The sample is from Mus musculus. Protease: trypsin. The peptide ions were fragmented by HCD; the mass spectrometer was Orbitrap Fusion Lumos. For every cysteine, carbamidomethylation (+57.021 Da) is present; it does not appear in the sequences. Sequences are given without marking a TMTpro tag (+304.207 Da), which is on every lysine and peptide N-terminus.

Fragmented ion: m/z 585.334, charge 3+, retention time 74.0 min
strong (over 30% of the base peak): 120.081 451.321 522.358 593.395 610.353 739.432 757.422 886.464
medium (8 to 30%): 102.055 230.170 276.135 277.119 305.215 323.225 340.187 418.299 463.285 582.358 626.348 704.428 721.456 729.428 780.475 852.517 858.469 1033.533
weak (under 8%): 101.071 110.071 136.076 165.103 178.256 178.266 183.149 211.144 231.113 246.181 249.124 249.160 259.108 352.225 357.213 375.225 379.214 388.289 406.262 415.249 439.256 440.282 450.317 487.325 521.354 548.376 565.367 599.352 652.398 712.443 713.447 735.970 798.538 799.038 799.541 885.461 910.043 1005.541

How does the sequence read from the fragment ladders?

Since the precursor at m/z 585.334 has charge 3+, its neutral mass is 1752.980 Da.

From the C-terminus, the y series, with water plus one proton (19.018) as its origin:
y1 451.321: +432.303 = K(+304.21)
y2 522.358: +71.037 = A
y3 593.395: +71.037 = A
y4 721.456: +128.061 = Q
MH+ exceeds the last y ion by 1032.53, corresponding to a gap that this step does not resolve

Beginning at a proton (1.007), read the b ions from the N-terminus:
b1 406.262: +405.255 = T with the terminal +304.21
b2 463.285: +57.023 = G
b3 610.353: +147.068 = F
b4 757.422: +147.069 = F
b5 886.464: +129.042 = E
b6 1033.533: +147.069 = F

The matched peptide reads TGFFEFQAAK and has a calculated mass of 1752.970 Da.

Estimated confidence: 99%
Ions assigned:
101.071  imm Q
102.055  imm E
120.081  imm F
249.124  internal-FE-CO
259.108  internal-FE-H2O
276.135  internal-FQ
277.119  internal-FE
305.215  cleaved tag
406.262  b1
451.321  y1
463.285  b2
522.358  y2
582.358  a3
593.395  y3
610.353  b3
704.428  y4-NH3
721.456  y4
729.428  a4
757.422  b4
858.469  a5
886.464  b5
1005.541  a6
1033.533  b6